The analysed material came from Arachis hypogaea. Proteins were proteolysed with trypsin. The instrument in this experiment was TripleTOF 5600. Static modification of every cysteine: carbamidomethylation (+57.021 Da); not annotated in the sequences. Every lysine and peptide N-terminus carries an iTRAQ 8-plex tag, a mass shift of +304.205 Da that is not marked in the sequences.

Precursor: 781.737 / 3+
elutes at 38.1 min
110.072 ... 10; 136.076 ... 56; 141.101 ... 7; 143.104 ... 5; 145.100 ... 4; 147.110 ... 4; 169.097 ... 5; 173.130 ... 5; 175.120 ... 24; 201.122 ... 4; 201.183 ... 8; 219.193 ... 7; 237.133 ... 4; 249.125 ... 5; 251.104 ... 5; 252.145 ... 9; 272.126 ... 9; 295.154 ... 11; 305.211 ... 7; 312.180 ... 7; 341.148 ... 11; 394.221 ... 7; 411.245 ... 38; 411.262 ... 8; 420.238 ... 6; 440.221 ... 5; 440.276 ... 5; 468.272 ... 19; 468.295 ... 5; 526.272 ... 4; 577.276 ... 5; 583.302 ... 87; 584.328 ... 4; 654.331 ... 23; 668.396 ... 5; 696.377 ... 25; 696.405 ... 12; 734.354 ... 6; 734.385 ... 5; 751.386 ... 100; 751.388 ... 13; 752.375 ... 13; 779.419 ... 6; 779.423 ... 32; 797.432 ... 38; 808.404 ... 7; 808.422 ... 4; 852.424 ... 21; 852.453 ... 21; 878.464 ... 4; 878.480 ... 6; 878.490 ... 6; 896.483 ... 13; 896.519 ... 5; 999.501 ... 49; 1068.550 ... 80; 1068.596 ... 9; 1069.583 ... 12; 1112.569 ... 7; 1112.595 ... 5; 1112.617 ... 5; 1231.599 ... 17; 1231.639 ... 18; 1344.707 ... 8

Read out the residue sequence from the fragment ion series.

A precursor at m/z 781.737 with charge 3+ means a neutral mass of 2342.189 Da.

Take water plus a proton (19.018) as the start and read the y series from the C-terminus:
y1 175.120: +156.102 = R
y2 312.180: +137.060 = H
y3 411.245: +99.065 = V
y4 526.272: +115.027 = D
y 654.331: +128.059 = possibly Q, or A + G
y 751.386: +97.055 = P
y 852.424: +101.038 = T
y 999.501: +147.077 = F
y 1112.595: +113.094 = L/I
MH+ - last y ion: 1230.60 = an open gap

In the b series, reading runs from the N-terminus and begins at a proton (1.007):
b1 468.272: +467.265 = Y with the terminal +304.21
b2 583.302: +115.030 = D
b3 696.377: +113.075 = L/I
b4 797.432: +101.055 = T
b5 896.519: +99.087 = V
b7 1068.550: +172.031 = possibly D + G
b8 1231.599: +163.049 = Y

Combined: YDLTV[172.031 Da]YLFTP[128.059 Da]DVHR. These steps give only the mass of each gap. L stands for leucine or isoleucine, which have the same mass.

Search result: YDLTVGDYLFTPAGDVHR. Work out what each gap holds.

172.031: GD, 172.048 by calculation
128.059: AG, 128.059 by calculation
The peptide's calculated mass is 2342.185 Da.

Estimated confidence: very likely
Peaks accounted for:
y7	751.39
b2	583.30
b7	1068.55
Imm-Y	136.08
y9	999.50
y3	411.25
b4	797.43
b4-H2O	779.42
b3	696.38
y1	175.12
y6	654.33
y8	852.42
b1	468.27
b8	1231.60
y2-NH3	295.15
Imm-H	110.07
int(VGD)	272.13
b9	1344.71
y2	312.18
int(PA-CO)	141.10
tag ion	305.21
y3-NH3	394.22
y7-NH3	734.35
b5-H2O	878.49
int(FT)	249.13
b5	896.52
a3	668.40
int(PA)	169.10
y10	1112.60
int(PAGDVH)	577.28
a1	440.28
int(TV-CO)	173.13
int(TV)	201.12
int(VH)	237.13
y4	526.27